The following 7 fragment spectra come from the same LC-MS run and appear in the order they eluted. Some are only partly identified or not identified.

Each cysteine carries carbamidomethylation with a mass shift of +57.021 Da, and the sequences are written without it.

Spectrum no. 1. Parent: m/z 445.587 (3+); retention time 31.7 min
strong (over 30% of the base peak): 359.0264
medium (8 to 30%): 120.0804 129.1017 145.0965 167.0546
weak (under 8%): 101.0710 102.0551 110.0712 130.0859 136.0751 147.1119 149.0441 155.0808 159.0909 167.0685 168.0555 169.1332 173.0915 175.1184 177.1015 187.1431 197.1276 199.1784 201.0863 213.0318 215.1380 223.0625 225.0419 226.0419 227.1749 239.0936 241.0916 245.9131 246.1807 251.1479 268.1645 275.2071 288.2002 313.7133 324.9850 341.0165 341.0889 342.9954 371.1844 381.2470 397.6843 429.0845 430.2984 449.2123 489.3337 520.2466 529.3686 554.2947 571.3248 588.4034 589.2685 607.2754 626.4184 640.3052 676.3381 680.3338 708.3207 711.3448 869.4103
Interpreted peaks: {"147.1119": "y1 +K", "246.1807": "y2 +V", "430.2984": "y4 +AL", "529.3686": "y5 +V", "626.4184": "y6 +P", "313.7133": "y6++", "449.2123": "b3 +YRE", "520.2466": "b4 +A", "607.2754": "b5 +S", "708.3207": "b6 +T", "129.1017": "y1-H2O", "130.0859": "y1-NH3", "589.2685": "b5-H2O", "680.3338": "a6", "102.0551": "E immonium", "136.0751": "Y immonium"}
Peptide: YREASTPVALVK with an M+1 precursor
Conf.: 90%
Protein: Cobalt-precorrin-3B C(17)-methyltransferase (cbiH, A0A0K2GAP9)
Protein positions: 190-201

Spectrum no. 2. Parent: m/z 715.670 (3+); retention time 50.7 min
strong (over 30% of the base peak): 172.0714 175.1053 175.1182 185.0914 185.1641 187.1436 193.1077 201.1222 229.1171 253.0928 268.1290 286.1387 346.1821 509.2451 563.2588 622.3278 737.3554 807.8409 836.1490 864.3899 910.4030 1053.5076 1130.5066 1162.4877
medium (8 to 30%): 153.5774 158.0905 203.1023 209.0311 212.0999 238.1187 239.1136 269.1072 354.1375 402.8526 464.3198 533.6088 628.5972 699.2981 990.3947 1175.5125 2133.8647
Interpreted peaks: {"175.1182": "y1 +R", "563.2588": "y5", "910.4030": "y8 +EAF", "1162.4877": "y10 +HD", "807.8409": "y14++", "864.3899": "y15++ +L", "203.1023": "b2 +TT", "158.0905": "y1-NH3", "185.0914": "b2-H2O", "286.1387": "b3-H2O", "175.1053": "a2", "354.1375": "internal-THD"}
Peptide: TTTILVTHDHDEAFAMADR with an M+1 precursor
Conf.: 90%
Protein: Spermidine/putrescine import ATP-binding protein PotA (potA, A0A0K2G9S3)
Protein positions: 214-232

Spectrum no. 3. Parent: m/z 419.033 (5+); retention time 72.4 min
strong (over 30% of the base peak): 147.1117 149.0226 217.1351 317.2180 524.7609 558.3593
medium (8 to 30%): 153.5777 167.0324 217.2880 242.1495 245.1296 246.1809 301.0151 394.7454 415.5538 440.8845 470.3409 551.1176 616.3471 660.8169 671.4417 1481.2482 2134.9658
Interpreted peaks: {"147.1117": "y1 +K", "246.1809": "y2 +V", "317.2180": "y3 +A", "558.3593": "y5 +LQ", "671.4417": "y6 +I", "245.1296": "b2 +ML", "660.8169": "b12++", "440.8845": "b12+++", "217.1351": "a2", "242.1495": "internal-LQ"}
Peptide: MLSEDKASHLAHVILQAVK with an M+1 precursor
Conf.: 90%
Protein: DUF507 domain-containing protein (NITMOv2_1455, A0A0K2GBB8)
Protein positions: 1-19

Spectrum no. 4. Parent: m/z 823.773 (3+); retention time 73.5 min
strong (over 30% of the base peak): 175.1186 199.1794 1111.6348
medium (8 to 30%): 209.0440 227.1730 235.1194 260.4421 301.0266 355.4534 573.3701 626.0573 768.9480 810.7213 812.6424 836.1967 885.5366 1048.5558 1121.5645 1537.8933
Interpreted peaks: {"175.1186": "y1 +R", "573.3701": "y5", "885.5366": "y8 +AQI", "1111.6348": "y10 +PE", "768.9480": "y14++", "1121.5645": "y19++", "227.1730": "b2 +LI", "199.1794": "a2"}
Peptide: LIFTCCHPSLKPEAQIALTLR with an M+1 precursor
Conf.: 90%
Protein: RNA polymerase subunit sigma-24 (NITMOv2_0454, A0A0K2G7H5)
Protein positions: 119-139

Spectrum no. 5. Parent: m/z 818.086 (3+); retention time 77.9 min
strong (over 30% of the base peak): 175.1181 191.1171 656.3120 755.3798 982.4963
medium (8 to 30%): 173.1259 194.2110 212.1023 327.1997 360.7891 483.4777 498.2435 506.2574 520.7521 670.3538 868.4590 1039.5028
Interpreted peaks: {"175.1181": "y1 +R", "498.2435": "y4 +HEG", "656.3120": "y6 +TG", "755.3798": "y7 +V", "868.4590": "y8 +L", "982.4963": "y9 +N", "191.1171": "a2", "212.1023": "internal-PN", "327.1997": "internal-LVN"}
Peptide: FAPNTGNHTAFVLVNLVTGHEGR with an M+1 precursor
Conf.: 90%
Protein: RND-type permease AcrB (acrB, A0A0K2GAM3)
Protein positions: 611-633

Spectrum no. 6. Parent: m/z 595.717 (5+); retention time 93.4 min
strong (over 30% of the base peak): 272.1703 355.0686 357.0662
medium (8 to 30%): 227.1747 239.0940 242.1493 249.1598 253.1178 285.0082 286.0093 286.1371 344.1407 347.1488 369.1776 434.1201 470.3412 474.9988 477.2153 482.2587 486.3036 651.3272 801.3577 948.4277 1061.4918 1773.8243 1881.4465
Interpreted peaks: {"272.1703": "y2 +PR", "227.1747": "b2 +LL"}
Peptide: LLLIQHLDVTHDEILFMVSDRPDPR with an M+2 precursor
Conf.: 55%

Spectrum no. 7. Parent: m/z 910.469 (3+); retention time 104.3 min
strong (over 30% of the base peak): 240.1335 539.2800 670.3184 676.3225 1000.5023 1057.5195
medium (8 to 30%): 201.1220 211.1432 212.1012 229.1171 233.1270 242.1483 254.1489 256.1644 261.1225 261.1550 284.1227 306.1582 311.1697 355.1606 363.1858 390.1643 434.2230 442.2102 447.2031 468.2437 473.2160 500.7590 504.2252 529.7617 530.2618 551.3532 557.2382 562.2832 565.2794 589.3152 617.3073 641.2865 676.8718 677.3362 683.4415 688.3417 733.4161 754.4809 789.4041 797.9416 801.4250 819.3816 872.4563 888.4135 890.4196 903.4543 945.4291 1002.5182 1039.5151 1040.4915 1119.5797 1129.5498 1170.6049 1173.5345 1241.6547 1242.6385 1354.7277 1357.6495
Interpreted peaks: {"363.1858": "y3 +TDK", "434.2230": "y4 +A", "562.2832": "y5 +Q", "676.3225": "y6 +N", "789.4041": "y7 +I", "903.4543": "y8 +N", "1000.5023": "y9 +P", "500.7590": "y9++", "1057.5195": "y10 +G", "1170.6049": "y11 +L", "1241.6547": "y12 +A", "1354.7277": "y13 +L", "229.1171": "b2 +LD", "468.2437": "b5 +PAA", "539.2800": "b6 +A", "670.3184": "b7 +M", "1039.5151": "y10-H2O", "1040.4915": "y10-NH3", "201.1220": "a2", "212.1012": "internal-PN", "233.1270": "internal-PY-CO", "240.1335": "internal-PAA", "242.1483": "internal-GIA", "256.1644": "internal-ALA", "261.1225": "internal-PY", "284.1227": "internal-DPA", "311.1697": "internal-PAAA", "355.1606": "internal-DPAA", "442.2102": "internal-PAAAM"}
Peptide: LDPAAAMPYW[Oxidation]GIALALGPNINQATDK with an M+2 precursor
Conf.: 70%
Other possibilities: LDPAAAM[Oxidation]PYWGIALALGPNINQATDK with an M+2 precursor (15%)
The fragments leave the site open.
Protein: Uncharacterized protein (NITMOv2_4828, A0A0K2GJT0)
Protein positions: 111-136

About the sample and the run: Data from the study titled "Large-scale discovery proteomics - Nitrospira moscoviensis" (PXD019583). In terms of species, the sample is from Nitrospira moscoviensis. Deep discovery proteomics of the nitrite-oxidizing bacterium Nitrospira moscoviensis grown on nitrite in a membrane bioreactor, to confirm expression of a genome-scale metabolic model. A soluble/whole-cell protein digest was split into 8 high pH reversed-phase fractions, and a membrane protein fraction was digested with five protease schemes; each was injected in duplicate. Experimental condition: run type: fraction series; strain: M-1; genome: NZ_CP011801.1; material: cells; medium: NOB mineral salts medium with nitrite; setting: membrane bioreactor, steady state; extract: soluble protein fraction, high pH reversed-phase fractionated; fraction: high pH fraction 8. The protease used was trypsin. These spectra were measured on Q Exactive.